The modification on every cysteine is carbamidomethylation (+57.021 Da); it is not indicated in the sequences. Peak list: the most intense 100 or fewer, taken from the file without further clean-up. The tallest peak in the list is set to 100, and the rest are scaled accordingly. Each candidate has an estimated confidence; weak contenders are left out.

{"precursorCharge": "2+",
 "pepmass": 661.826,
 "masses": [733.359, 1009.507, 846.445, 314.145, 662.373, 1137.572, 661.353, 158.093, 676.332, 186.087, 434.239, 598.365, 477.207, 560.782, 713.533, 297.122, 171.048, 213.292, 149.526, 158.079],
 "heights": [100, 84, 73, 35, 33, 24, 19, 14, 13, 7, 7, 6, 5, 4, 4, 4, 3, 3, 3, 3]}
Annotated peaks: a(2) (158.09), b(2) (186.09), b(3)-NH3 (297.12), b(3) (314.15), y(4) (434.24), b(4) (477.21), y(10)-NH3 2+ (560.78), y(6) (676.33), y(7) (733.36), y(8) (846.45), y(9) (1009.51), y(10) (1137.57)
Sequence: NAQYLGNQTGTR [0.99]
PTMs: none
Calculated mass: 1321.6375 Da
Matched intensity: 83%
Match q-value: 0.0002
Protein: TGF-beta-activated kinase 1 and MAP3K7-binding protein 1-like (LOC113494824, A0A7E5VLN6)
Taxon: Trichoplusia ni
Observed mass: 1321.637 Da
Order not shown by the fragments: N1-A2, N7-Q8, T9-R12

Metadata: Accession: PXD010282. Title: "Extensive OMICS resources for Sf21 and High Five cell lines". Species listed for the study: Spodoptera frugiperda and Trichoplusia ni. Sample details: strain: High Five; material: cells; extract: tryptic peptides, high pH reversed-phase prefractionated; method: MaxQuant Andromeda peak list, HCD FTMS. Cleavage enzyme: trypsin. Fragments with a clear isotope pattern were recalculated as singly charged ions.